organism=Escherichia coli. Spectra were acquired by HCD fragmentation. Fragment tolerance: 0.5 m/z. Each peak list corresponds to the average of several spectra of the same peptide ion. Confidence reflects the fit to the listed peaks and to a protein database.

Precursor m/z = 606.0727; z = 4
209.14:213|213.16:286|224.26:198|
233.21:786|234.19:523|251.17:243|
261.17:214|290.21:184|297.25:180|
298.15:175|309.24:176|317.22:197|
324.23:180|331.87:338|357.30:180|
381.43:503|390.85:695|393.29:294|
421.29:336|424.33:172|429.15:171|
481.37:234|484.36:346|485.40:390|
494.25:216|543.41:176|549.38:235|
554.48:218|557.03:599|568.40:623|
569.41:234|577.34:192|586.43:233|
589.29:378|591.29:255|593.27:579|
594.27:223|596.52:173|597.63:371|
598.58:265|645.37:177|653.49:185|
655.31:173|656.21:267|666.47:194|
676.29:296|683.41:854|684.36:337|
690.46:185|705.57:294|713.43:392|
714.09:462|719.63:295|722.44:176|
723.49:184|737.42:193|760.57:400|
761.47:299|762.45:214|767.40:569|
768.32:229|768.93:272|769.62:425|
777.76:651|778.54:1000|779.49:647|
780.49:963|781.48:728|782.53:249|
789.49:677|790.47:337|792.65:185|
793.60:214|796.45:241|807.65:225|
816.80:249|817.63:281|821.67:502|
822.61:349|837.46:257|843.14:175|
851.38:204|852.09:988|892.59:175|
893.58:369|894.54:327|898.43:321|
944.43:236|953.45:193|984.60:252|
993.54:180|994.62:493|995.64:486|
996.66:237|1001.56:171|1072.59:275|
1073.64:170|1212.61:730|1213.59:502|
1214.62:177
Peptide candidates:
1) LVAHDGPVLGLHPMFGPDSGSL[Label:13C(6)]AK, near certain
Molecular formula: C103[13C]6H171N29O31S
Share of listed intensity explained: 33%
Cleavages seen: 16 of 23
From protein: T-protein (tyrA, P07023)
Interpreted peaks: 424.33 y4, 481.37 y5, 568.40 y6, 683.41 y7, 780.49 y8, 390.85 y8++, 837.46 y9, 984.60 y10, 1212.61 y12, 760.57 y15++, 713.43 y21+++, 213.16 b2, 421.29 b4, 593.27 b6, 297.25 b6++, 690.46 b7, 789.49 b8, 1072.59 b11, 719.63 b14++, 821.67 b16++, 596.52 b12-H2O++, 393.29 a4, 569.41 y6 isotope, 594.27 b6 isotope, 684.36 y7 isotope, 790.47 b8 isotope, 1073.64 b11 isotope, 1213.59 y12 isotope